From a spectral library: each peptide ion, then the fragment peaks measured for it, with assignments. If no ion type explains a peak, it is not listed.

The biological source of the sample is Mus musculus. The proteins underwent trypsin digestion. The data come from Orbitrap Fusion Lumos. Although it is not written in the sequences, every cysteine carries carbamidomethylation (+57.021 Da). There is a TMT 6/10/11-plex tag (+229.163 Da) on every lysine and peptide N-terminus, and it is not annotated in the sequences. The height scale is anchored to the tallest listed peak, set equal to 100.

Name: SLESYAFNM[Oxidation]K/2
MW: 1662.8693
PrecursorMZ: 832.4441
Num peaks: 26
136.076 5 immonium Y
230.170 100 cleaved tag
289.208 8 a1
317.203 23 b1
376.276 30 y1
402.292 12 a2
430.287 20 b2
459.313 13 y2-64
531.334 9 a3
559.330 23 b3
573.357 10 y3-64
618.367 5 a4
646.362 22 b4
720.425 12 y4-64
781.431 13 a5
791.462 7 y5-64
800.444 13 parent-64(2+)
809.425 19 b5
852.468 5 a6
880.463 19 b6
954.525 6 y6-64
999.536 5 a7
1027.530 9 b7
1041.559 6 y7-64
1113.576 4 a8
1141.573 6 b8
Confidence in the match: 0.99